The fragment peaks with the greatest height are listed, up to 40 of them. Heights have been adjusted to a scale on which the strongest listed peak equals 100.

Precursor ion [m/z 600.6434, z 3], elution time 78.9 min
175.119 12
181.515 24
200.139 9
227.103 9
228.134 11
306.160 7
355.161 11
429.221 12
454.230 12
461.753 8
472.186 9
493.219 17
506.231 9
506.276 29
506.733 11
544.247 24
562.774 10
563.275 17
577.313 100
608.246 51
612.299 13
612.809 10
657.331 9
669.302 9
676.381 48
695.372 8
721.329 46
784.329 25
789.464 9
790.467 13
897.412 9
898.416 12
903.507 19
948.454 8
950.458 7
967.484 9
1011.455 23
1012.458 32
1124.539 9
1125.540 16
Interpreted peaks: 175.119 (y1); 306.160 (y2); 506.276 (y4); 577.313 (y5); 676.381 (y6); 789.464 (y7); 903.507 (y8); 669.302 (b6); 784.329 (b7); 897.412 (b8); 1011.455 (b9); 1124.539 (b10); 200.139 (int(IN-CO)); 228.134 (int(IN)); 472.186 (int(PMQD))
Peptide candidates:
* SPQPMQDINLVASLMR (99%)
Precursor mass error: +0.8 ppm
Precursor neutral mass: 1798.908 Da
Order not fixed by the main ion series: S1-Q6, S13-L14

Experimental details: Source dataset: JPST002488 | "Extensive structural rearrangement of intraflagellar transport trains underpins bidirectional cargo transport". In terms of species, the sample is from Chlamydomonas reinhardtii. Conditions of this sample: strain: CC-4422 (dhc1b-3, mt+); genotype: dhc1b-3 temperature-sensitive dynein-2 heavy chain mutant; material: cilia; treatment: 34 °C for 10 hours, in situ DSSO cross-linking; medium: Tris-acetate-phosphate (TAP); extract: DSSO cross-linked peptides, size exclusion chromatography fraction; fraction: SEC C4. Protein digestion was performed with trypsin. The spectra were recorded on Orbitrap Eclipse.